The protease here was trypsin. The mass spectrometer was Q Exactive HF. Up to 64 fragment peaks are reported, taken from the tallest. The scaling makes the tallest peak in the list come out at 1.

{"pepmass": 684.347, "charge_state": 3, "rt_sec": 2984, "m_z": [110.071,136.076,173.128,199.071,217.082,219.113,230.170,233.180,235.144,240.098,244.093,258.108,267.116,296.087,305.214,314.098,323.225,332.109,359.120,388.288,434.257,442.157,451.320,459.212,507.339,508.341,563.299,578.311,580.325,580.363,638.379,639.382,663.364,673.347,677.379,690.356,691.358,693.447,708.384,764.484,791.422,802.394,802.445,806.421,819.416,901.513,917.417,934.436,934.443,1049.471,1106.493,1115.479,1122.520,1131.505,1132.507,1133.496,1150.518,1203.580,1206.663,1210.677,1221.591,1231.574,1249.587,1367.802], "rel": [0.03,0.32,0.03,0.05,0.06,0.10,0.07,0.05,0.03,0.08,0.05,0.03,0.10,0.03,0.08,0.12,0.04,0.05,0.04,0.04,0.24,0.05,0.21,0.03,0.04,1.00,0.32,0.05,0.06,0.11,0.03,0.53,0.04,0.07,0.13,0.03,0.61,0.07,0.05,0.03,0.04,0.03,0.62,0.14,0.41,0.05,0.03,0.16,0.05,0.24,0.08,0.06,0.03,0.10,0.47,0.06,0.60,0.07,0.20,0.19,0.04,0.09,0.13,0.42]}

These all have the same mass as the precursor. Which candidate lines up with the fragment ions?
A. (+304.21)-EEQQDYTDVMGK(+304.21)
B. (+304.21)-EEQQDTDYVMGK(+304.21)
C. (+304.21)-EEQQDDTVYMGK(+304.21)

Best fit: C
The counts of b and y ions that match are 8 for A, 10 for B and 13 for C.

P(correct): 99%
Peak identities: 136.076 is imm. Y; 199.071 is int DT-18; 217.082 is int DT; 240.098 is int EQ-18; 244.093 is int QD; 258.108 is int EQ; 305.214 is intact tag; 314.098 is int DDT-18; 332.109 is int DDT; 359.120 is int QDD; 434.257 is b1; 451.320 is y1; 508.341 is y2; 563.299 is b2; 639.382 is y3; 663.364 is a3; 673.347 is b3-18; 691.358 is b3; 791.422 is a4; 802.394 is b4-17; 802.445 is y4; 819.416 is b4; 901.513 is y5; 917.417 is b5-17; 934.443 is b5; 1049.471 is b6; 1122.520 is a7; 1132.507 is b7-18; 1133.496 is b7-17; 1150.518 is b7; 1221.591 is a8; 1231.574 is b8-18; 1249.587 is b8